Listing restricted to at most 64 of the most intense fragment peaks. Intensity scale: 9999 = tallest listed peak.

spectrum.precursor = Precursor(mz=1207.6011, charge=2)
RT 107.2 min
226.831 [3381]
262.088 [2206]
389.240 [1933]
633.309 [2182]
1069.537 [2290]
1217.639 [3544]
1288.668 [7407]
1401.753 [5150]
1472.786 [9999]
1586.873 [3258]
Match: FETC(+57.02)YQIALAIKDEVEDLEK
Reliability: 0.90
Elemental formula: C107H168N24O37S; Monoisotopic mass: 2413.1723 Da; Intensity explained: 84%; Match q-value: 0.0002; Measured neutral mass: 2413.188 Da; Order not shown by the fragments: F1-E2, T3-I7, I11-V15, E16-D17, L18-K20
Annotation:
226.831 [3381] "?"
262.088 [2206] "internal-TC(+57.02)"
389.240 [1933] "y3"
633.309 [2182] "y5"
1069.537 [2290] "y18++"
1217.639 [3544] "y10"
1288.668 [7407] "y11"
1401.753 [5150] "y12"
1472.786 [9999] "y13"
1586.873 [3258] "?"

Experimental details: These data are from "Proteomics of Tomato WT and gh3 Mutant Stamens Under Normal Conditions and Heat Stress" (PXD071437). Organism(s): Solanum lycopersicum. Sample conditions: strain: Micro-Tom; material: stamens from 10 mm floral buds. Proteolytic enzyme: trypsin. MS instrument: Q Exactive.